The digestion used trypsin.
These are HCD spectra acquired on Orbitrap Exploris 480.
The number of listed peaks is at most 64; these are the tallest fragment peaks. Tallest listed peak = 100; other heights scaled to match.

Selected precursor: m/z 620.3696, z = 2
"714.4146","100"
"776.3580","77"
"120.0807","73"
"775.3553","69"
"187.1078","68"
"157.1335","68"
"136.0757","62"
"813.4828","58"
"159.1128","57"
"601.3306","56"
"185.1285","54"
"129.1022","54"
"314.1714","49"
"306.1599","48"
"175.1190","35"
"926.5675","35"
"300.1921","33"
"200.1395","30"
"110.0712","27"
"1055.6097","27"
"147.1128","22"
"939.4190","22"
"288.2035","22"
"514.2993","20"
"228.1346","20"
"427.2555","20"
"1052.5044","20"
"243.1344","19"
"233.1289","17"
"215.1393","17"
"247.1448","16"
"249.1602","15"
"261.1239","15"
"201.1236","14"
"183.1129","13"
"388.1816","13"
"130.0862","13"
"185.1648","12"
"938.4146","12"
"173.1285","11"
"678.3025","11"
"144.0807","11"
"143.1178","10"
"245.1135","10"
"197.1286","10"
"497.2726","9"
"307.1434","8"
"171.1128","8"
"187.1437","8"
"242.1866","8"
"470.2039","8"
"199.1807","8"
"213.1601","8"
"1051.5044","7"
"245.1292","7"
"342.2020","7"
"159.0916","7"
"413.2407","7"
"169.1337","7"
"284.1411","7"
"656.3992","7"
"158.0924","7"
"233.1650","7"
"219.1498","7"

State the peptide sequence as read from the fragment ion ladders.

Taking the precursor at m/z 620.3696 with its charge of 2+, we get a neutral mass of 1238.725 Da.

y ladder (C-terminus first), start = water + proton (19.018):
y1 175.1190: +156.1012 = R
y2 288.2035: +113.0845 = L/I
y4 514.2993: +226.0958 = a gap that may be E + P (this step gives no order)
y5 601.3306: +87.0313 = S
y6 714.4146: +113.0840 = L/I
y7 813.4828: +99.0682 = V
y8 926.5675: +113.0847 = L/I
y9 1055.6097: +129.0422 = E
Between the last y ion and the whole peptide (MH+): 184.12 = a gap that may be A + L/I (this step gives no order)

Here is the b series, read from the N-terminus and starting from a proton (1.007):
b2 185.1285: +184.1212 = a gap that may be A + L/I (this step gives no order)
b3 314.1714: +129.0429 = E
b4 427.2555: +113.0841 = L/I

So far the sequence reads <184.1212>ELVLS<226.0958>LR, with masses in place of the unread parts. Leu and Ile weigh the same, so both are written L.

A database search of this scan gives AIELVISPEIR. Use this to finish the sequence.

184.1212: AI, 184.121 by calculation
226.0958: PE, 226.095 by calculation
Its calculated mass is 1238.723 Da, and the precursor gives 1238.725.

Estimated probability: 99%
Assigned peaks: 157.1335 (a2), 158.0924 (y1-NH3), 175.1190 (y1), 185.1285 (b2), 288.2035 (y2), 300.1921 (VIS internal), 314.1714 (b3), 342.2020 (ELV internal), 427.2555 (b4), 497.2726 (y4-NH3), 514.2993 (y4), 601.3306 (y5), 714.4146 (y6), 813.4828 (y7), 926.5675 (y8), 1055.6097 (y9)